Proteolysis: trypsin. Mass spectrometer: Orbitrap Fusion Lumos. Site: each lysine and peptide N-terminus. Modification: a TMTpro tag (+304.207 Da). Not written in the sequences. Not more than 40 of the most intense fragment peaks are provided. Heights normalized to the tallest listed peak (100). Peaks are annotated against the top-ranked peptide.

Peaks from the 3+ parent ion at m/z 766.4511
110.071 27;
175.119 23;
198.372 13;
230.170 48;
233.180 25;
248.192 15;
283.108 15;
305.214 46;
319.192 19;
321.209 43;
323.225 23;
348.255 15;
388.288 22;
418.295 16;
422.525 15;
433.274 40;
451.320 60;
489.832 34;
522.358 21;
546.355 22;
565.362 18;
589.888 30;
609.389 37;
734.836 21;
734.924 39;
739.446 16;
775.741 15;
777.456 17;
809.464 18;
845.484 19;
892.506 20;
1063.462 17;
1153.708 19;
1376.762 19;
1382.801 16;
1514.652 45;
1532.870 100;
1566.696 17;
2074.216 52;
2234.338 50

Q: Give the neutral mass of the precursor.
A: M = (m/z − 1.00728) × 3 = 2296.331 Da.

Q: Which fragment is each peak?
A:
451.320  y1
522.358  y2
609.389  y3
809.464  y5
433.274  b1
546.355  b2
489.832  b3(2+)
589.888  b5(2+)
892.506  y6-CH4SO
305.214  tag ion

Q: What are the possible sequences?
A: QLKVTYM[Oxidation]EASAK, probability 99%

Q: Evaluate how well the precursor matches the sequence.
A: The mass error is +1.4 ppm, as the calculated m/z is 766.4500.